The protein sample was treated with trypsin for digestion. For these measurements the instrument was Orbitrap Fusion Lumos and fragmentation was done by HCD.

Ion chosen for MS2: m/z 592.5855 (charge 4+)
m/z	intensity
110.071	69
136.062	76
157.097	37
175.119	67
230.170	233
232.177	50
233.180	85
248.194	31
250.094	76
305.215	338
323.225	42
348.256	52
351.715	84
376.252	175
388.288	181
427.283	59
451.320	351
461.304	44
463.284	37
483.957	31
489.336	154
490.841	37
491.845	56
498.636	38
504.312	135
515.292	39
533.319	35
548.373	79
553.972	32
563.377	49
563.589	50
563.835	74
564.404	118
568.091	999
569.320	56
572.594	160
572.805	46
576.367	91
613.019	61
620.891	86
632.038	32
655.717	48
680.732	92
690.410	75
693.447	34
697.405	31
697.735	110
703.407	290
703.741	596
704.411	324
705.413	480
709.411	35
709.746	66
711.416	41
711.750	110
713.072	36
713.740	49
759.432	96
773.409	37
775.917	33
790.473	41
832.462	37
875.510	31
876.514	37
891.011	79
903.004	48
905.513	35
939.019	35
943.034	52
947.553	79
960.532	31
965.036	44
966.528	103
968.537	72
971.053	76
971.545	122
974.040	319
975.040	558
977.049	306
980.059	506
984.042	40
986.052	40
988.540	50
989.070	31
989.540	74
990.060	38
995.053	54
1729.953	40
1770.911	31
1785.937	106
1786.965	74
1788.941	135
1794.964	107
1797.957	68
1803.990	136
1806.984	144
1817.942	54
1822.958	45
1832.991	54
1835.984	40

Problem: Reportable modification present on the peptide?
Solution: Yes. Modification(s): a TMTpro tag on the N-terminus, phosphorylation on S5, a TMTpro tag on K9 and a TMTpro tag on K12.

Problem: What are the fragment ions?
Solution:
  451.320 y1 +K[TMTpro]
  564.404 y2 +I
  693.447 y3 +E
  563.377 y4++ +K[TMTpro]
  620.891 y5++ +D
  504.312 y7+++ +NR
  376.252 b1 +[TMTpro]-A
  489.336 b2 +L
  576.367 b3 +S
  690.410 b4 +N
  790.473 y8-H3PO4++
  891.011 y10-H3PO4++
  947.553 y11-H3PO4++
  759.432 b5-H3PO4
  515.292 b7-H3PO4++
  572.805 b8-H3PO4++
  348.256 a1
  548.373 a3
  568.091 p-H3PO4++++
  305.215 cleaved tag

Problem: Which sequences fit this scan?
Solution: [TMTpro]-ALSNS[Phospho]NRDK[TMTpro]EIK[TMTpro]
Confidence: 0.99

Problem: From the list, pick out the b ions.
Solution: b1, b2, b3 and b4.

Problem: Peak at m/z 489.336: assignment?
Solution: m/z 489.336 is due to b2, that is, the first 2 residues (AL), charge 1+.

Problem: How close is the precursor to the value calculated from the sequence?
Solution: Theory gives m/z 592.5858; the error is then -0.5 ppm.

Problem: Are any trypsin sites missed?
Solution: Total missed: 2 (after R7 and K9).